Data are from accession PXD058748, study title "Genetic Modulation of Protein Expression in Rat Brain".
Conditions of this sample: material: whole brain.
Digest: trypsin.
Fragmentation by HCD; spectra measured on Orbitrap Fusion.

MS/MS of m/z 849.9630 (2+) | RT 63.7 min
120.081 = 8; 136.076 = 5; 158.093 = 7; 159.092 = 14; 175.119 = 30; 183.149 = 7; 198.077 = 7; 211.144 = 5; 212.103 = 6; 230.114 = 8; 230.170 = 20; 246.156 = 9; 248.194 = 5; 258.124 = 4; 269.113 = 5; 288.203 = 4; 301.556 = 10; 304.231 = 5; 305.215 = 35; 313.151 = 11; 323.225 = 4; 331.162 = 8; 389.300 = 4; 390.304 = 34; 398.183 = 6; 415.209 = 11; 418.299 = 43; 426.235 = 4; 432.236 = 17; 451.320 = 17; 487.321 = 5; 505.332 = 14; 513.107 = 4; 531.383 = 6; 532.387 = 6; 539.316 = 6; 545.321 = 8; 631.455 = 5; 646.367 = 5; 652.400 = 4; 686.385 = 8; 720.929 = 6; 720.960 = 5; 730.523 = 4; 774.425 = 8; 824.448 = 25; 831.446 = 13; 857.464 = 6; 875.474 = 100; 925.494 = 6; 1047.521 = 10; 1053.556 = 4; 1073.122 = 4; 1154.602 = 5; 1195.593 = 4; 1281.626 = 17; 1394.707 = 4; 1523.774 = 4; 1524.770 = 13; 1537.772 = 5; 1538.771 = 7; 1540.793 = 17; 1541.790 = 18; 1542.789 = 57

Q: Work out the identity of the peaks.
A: y(1) at 175.12, y(2) at 246.16, y(3) at 432.24, y(4) at 545.32, y(5) at 646.37, y(6) at 774.43, y(7) at 875.47, y(9) at 1047.52, y(11) at 1281.63, b(1) at 418.30, b(2) at 505.33, b(3) at 652.40, b(5) at 824.45, b(6) at 925.49, b(7) at 1053.56, b(8) at 1154.60, y(1)-17 at 158.09, y(3)-17 at 415.21, y(7)-18 at 857.46, b(2)-18 at 487.32, a(1) at 390.30, int. TQ-18 at 212.10, int. TQ at 230.11, int. WA at 258.12, int. TQT-18 at 313.15, int. TQT at 331.16, immonium F at 120.08, immonium W at 159.09, cleaved tag at 305.22

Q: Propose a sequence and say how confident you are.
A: [+304.2071]-LSFGDTQTIWAR
Match probability: 99%
Could also be: nothing close